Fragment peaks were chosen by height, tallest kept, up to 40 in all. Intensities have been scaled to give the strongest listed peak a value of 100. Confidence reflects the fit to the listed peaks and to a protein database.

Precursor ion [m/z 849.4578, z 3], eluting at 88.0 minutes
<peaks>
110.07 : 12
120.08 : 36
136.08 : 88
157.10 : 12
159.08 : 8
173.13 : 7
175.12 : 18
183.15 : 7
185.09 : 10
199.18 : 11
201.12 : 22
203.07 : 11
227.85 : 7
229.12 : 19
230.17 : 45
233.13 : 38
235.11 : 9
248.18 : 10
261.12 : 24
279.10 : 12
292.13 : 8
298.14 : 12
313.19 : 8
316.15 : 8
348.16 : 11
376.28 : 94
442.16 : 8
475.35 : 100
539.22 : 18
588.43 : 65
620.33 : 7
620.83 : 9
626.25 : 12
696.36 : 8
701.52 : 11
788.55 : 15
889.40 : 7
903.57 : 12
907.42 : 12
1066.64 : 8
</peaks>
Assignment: LDSASAYAGAIISPYYDSLLVK[+229.1629] [fairly high]
Calculated monoisotopic mass: 2545.3519 Da
Precursor mass error: -0.1 ppm
Bonds covered: 10 of 21
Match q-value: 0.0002
From protein: Pyruvate carboxylase (Pcb, Q0E9E2)
Neutral mass: 2545.352 Da
Fragment annotation:
<peaks>
110.07 : 12 (?)
120.08 : 36 (?)
136.08 : 88 (imm(Y))
157.10 : 12 (int. SP-28)
159.08 : 8 (int. SA)
173.13 : 7 (?)
175.12 : 18 (?)
183.15 : 7 (?)
185.09 : 10 (int. SP)
199.18 : 11 (?)
201.12 : 22 (a2)
203.07 : 11 (int. DS)
227.85 : 7 (?)
229.12 : 19 (b2)
230.17 : 45 (intact tag)
233.13 : 38 (int. PY-28)
235.11 : 9 (int. AY)
248.18 : 10 (?)
261.12 : 24 (int. PY)
279.10 : 12 (int. YD)
292.13 : 8 (int. YAG)
298.14 : 12 (b3-18)
313.19 : 8 (int. AGAI)
316.15 : 8 (b3)
348.16 : 11 (int. SPY)
376.28 : 94 (y1)
442.16 : 8 (int. YYD)
475.35 : 100 (y2)
539.22 : 18 (int. PYYD)
588.43 : 65 (y3)
620.33 : 7 (?)
620.83 : 9 (?)
626.25 : 12 (int. PYYDS)
696.36 : 8 (?)
701.52 : 11 (y4)
788.55 : 15 (y5)
889.40 : 7 (b10-18)
903.57 : 12 (y6)
907.42 : 12 (b10)
1066.64 : 8 (y7)
</peaks>

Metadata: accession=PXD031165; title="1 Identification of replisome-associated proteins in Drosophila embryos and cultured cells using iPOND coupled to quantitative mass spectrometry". The sample comes from Drosophila melanogaster. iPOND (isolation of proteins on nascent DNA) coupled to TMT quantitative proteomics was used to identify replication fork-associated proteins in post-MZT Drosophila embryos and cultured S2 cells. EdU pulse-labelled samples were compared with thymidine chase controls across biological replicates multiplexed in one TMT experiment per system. Sample details: extract: iPOND streptavidin pull-down of EdU-labelled nascent chromatin; multiplexed conditions: EdU pulse and thymidine chase replicates. The protease here was trypsin. Tandem mass spectra were obtained by HCD.